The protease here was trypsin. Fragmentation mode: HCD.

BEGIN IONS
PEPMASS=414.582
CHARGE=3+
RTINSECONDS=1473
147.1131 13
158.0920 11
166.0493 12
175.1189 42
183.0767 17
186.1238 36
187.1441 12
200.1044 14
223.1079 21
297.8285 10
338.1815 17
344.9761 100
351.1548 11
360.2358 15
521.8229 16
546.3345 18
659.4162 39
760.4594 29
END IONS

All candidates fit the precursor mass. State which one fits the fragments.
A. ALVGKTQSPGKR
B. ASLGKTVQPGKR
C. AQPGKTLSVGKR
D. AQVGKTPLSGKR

(C)

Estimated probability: 99%
Peak assignments:
175.12: y1
360.24: y3
546.33: y5
659.42: y6
760.46: y7
521.82: y10++
200.10: b2
158.09: y1-NH3
183.08: b2-NH3
186.12: int(GK)